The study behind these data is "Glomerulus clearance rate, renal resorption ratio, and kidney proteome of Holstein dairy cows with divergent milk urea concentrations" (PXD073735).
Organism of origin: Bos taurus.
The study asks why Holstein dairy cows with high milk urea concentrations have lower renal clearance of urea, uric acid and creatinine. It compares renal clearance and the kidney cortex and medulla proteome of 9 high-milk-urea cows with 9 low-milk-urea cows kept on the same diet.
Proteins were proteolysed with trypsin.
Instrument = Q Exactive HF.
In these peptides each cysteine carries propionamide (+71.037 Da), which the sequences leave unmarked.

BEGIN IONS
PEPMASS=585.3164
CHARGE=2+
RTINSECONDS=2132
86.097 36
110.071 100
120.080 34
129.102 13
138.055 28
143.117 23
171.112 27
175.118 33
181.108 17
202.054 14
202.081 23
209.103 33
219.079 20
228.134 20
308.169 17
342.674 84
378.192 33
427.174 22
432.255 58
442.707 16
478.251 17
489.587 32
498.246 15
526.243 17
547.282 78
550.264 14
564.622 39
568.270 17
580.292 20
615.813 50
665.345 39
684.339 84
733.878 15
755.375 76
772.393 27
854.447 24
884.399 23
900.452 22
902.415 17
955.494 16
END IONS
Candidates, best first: {"GLVQDTNGPLR": 0.90}
Mods: none
Molecular formula: C49H84N16O17
Backbone bonds with an ion: 4 of 10
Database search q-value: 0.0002
From protein: Solute carrier family 9 (Sodium/hydrogen exchanger), member 3 regulator 2 (SLC9A3R2, Q2YDP5)
Location: 24-34
Annotation:
- imm. L/I, 86.097
- a2, 143.117
- b2, 171.112
- y1, 175.118
- y7-NH3 2+, 378.192
- y7-NH3, 755.375
- y7, 772.393
- y8, 900.452